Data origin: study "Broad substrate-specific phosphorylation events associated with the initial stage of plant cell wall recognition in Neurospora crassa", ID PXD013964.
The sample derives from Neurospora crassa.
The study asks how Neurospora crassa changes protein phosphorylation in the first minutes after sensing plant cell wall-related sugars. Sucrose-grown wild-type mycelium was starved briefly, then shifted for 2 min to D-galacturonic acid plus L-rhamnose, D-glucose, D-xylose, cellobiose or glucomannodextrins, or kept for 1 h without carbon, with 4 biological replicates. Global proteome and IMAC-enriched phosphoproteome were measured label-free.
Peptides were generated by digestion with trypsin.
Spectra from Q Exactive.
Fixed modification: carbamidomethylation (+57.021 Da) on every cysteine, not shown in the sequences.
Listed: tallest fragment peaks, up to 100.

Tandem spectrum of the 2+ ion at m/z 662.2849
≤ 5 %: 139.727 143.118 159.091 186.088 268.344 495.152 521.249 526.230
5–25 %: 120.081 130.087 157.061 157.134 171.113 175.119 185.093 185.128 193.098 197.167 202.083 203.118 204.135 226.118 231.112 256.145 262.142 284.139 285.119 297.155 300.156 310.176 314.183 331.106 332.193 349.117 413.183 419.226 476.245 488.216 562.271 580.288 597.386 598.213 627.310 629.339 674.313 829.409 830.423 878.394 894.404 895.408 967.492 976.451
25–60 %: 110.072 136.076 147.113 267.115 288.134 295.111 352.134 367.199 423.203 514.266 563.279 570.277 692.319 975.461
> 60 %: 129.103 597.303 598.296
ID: NSM[Oxidation]PWESGSGAGK (near certain, 99%)
Theoretical neutral mass: 1322.5561 Da
Precursor mass error: -0.7 ppm
Share of listed intensity explained: 34%
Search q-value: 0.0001
Measured neutral mass: 1322.555 Da
Marked peaks: 147.113 y1, 204.135 y2, 332.193 y4, 419.226 y5, 476.245 y6, 563.279 y7, 692.319 y8, 878.394 y9, 975.461 y10, 202.083 b2, 349.117 b3, 129.103 y1-H2O, 130.087 y1-NH3, 314.183 y4-H2O, 674.313 y8-H2O, 285.119 b3-CH4SO, 331.106 b3-H2O, 186.088 int(GAG), 413.183 int(PWE), 159.091 imm W